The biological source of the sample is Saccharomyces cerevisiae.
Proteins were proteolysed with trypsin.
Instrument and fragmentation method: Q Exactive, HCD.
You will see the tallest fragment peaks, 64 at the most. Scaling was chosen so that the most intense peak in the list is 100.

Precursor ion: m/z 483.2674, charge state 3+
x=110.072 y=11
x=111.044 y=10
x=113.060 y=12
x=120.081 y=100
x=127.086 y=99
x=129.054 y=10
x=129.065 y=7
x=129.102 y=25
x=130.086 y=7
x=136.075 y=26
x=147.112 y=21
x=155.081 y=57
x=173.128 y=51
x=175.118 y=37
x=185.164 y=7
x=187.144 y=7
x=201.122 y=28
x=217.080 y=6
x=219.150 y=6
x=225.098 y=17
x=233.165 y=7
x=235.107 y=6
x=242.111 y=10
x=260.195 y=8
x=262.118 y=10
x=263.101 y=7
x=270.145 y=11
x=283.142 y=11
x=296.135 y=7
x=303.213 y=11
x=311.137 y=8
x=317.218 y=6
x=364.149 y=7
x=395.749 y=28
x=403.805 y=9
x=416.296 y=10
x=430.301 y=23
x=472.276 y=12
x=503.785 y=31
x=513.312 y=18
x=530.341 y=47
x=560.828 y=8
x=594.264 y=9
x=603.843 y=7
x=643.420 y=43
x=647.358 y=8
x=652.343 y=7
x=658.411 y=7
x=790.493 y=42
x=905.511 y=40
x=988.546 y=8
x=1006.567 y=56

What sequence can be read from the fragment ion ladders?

From precursor m/z 483.2674 and charge 3+, the neutral mass comes to 1446.780 Da.

y ladder from the C-terminus, baseline water + proton = 19.018:
y1 175.118: +156.100 = R
y2 303.213: +128.095 = K
y3 416.296: +113.083 = L/I
y4 530.341: +114.045 = N
y5 643.420: +113.079 = L/I
y6 790.493: +147.073 = F
y7 905.511: +115.018 = D
y8 1006.567: +101.056 = T
Delta mass, final y ion to intact peptide (MH+): 441.22 = residues left unassigned

b ladder from the N-terminus, baseline proton = 1.007:
b2 155.081: +154.074 = a gap consistent with G + P
b3 242.111: +87.030 = S

From b 242.111, y 1006.567 and the neutral mass: 200.12 = a gap consistent with L/I + S, or T + V

Result: <gap 154.074>S<gap 200.12>TDFLNLKR, incomplete where a mass is shown. L stands for leucine or isoleucine, which have the same mass.

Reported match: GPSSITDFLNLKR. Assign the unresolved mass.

- GP: calculated 154.074, observed 154.074
- SI: calculated 200.116, observed 200.12
Its calculated mass is 1446.783 Da, and the precursor gives 1446.780.

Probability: 99%
Peak annotations:
m/z 120.081: immonium F
m/z 127.086: a2
m/z 155.081: b2
m/z 1006.567: y8
m/z 173.128: int SI-CO
m/z 530.341: y4
m/z 643.420: y5
m/z 790.493: y6
m/z 905.511: y7
m/z 175.118: y1
m/z 503.785: y8++
m/z 201.122: int SI
m/z 395.749: y6++
m/z 513.312: y4-NH3
m/z 303.213: y2
m/z 242.111: b3
m/z 416.296: y3
m/z 311.137: b4-H2O
m/z 988.546: y8-H2O
m/z 647.358: y11++
m/z 263.101: int DF
m/z 364.149: int TDF
m/z 603.843: y10++
m/z 217.080: int TD
m/z 235.107: int DF-CO